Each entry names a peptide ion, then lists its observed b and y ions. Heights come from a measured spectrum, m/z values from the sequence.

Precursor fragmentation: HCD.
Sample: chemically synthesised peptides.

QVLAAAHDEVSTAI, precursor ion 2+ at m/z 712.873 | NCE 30
132.102 40% (y_1)
203.139 100% (y_2)
228.134 66% (b_2)
304.187 22% (y_3)
341.218 25% (b_3)
468.233 14% (b_9++)
517.767 59% (b_10++)
935.458 39% (b_9)
1034.526 40% (b_10)
1084.527 15% (y_11)
1121.559 16% (b_11)
1197.611 33% (y_12)

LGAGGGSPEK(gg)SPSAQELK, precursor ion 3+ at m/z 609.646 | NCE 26
147.113 10% (y_1)
171.113 32% (b_2)
242.150 13% (b_3)
260.197 7% (y_2)
299.171 5% (b_4)
386.714 35% (y_7++)
389.239 5% (y_3)
413.214 2% (b_6)
430.230 7% (y_8++)
484.743 9% (b_10++)
500.246 10% (b_7)
517.298 3% (y_4)
528.259 13% (b_11++)
551.299 10% (y_9++)
597.299 4% (b_8)
620.302 3% (b_13++)
664.346 53% (y_11++)
675.367 11% (y_6)
707.862 8% (y_12++)
719.850 3% (b_15++)
726.342 12% (b_9)
736.373 11% (y_13++)
764.884 22% (y_14++)
772.420 86% (y_7)
784.371 13% (b_16++)
793.394 70% (y_15++)
828.913 53% (y_16++)
857.424 100% (y_17++)
859.452 39% (y_8)
968.480 3% (b_10)
1055.512 13% (b_11)
1101.590 3% (y_9)
1327.685 4% (y_11)

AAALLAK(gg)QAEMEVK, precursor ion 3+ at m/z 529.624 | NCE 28
143.081 71% (b_2)
147.113 35% (y_1)
214.119 51% (b_3)
246.181 29% (y_2)
327.203 29% (b_4)
440.287 8% (b_5)
506.264 33% (y_4)
538.774 45% (y_8++)
574.292 71% (y_9++)
630.834 100% (y_10++)
635.307 25% (y_5)
687.376 68% (y_11++)
706.344 51% (y_6)
722.895 88% (y_12++)
758.414 36% (y_13++)
834.403 45% (y_7)
1076.541 19% (y_8)
1147.578 21% (y_9)

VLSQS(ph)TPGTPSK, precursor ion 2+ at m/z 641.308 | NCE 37
147.113 25% (y_1)
213.160 24% (b_2)
234.145 17% (y_2)
293.663 7% (y_6++)
331.198 100% (y_3)
428.250 39% (b_4)
432.245 6% (y_4)
489.267 7% (y_5)
586.320 80% (y_6)
687.367 21% (y_7)
1069.456 4% (y_10)

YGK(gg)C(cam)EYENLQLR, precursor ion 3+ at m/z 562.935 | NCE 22
175.119 13% (y_1)
208.634 1% (y_3++)
221.092 8% (b_2)
265.176 5% (y_4++)
288.203 27% (y_2)
322.198 10% (y_5++)
376.655 11% (b_5++)
386.719 6% (y_6++)
416.262 76% (y_3)
458.187 27% (b_6++)
463.230 9% (b_3)
468.251 13% (y_7++)
522.708 41% (b_7++)
529.346 53% (y_4)
579.730 25% (b_8++)
612.788 7% (y_9++)
623.261 8% (b_4)
636.272 21% (b_9++)
643.389 100% (y_5)
700.301 7% (b_10++)
733.856 14% (y_10++)
752.303 29% (b_5)
756.843 4% (b_11++)
762.367 31% (y_11++)
772.431 62% (y_6)
915.367 19% (b_6)
935.495 11% (y_7)
1044.409 13% (b_7)
1158.452 7% (b_8)
1271.536 2% (b_9)

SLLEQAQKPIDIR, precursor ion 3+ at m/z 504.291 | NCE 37
175.119 11% (y_1)
201.123 23% (b_2)
288.203 100% (y_2)
307.187 2% (y_5++)
314.207 2% (b_3)
371.235 2% (y_6++)
403.230 4% (y_3)
470.782 2% (y_8++)
516.314 3% (y_4)
534.812 2% (y_9++)
599.333 6% (y_10++)
613.367 46% (y_5)
655.875 6% (y_11++)
741.462 15% (y_6)
869.520 9% (y_7)
940.557 13% (y_8)
1068.616 4% (y_9)
1197.659 1% (y_10)

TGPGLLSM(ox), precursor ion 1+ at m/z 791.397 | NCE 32
166.053 53% (y_1)
253.085 66% (y_2)
313.151 37% (b_4)
366.169 46% (y_3)
426.235 87% (b_5)
539.319 51% (b_6)
626.351 15% (b_7)
633.328 100% (y_6)
690.349 16% (y_7)